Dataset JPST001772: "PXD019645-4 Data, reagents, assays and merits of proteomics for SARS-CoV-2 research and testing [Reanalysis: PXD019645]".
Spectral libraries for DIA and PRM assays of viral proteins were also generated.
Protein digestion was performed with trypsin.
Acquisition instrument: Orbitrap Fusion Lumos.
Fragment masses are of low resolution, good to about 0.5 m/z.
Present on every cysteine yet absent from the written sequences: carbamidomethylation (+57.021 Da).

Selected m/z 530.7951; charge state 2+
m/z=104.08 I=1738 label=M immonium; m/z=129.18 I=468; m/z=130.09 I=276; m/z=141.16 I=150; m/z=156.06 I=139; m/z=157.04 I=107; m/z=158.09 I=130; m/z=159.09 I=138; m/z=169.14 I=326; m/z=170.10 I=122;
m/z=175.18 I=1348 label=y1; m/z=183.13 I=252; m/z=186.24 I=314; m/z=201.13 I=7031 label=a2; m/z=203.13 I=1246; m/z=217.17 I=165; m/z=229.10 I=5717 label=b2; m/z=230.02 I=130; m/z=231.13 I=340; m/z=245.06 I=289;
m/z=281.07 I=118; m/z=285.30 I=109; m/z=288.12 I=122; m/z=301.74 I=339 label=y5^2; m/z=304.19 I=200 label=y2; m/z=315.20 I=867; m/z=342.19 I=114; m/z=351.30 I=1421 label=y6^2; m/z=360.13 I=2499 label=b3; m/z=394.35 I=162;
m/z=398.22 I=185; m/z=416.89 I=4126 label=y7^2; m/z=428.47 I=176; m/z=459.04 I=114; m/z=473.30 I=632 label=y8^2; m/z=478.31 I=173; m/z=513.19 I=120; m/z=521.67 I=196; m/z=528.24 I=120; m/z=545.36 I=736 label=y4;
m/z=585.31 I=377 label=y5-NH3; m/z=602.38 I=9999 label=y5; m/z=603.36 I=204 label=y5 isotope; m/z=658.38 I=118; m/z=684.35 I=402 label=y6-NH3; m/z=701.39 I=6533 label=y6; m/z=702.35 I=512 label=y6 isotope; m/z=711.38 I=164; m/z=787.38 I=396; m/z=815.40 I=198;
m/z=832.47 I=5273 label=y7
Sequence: DLMVGKLER
Certainty: firm
PTMs: none
Chemical formula: C45H81N13O14S
Calculated mass: 1059.5747 Da
Bonds covered: 7 of 8
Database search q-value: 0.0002
Stretches of unproven order: K6-L7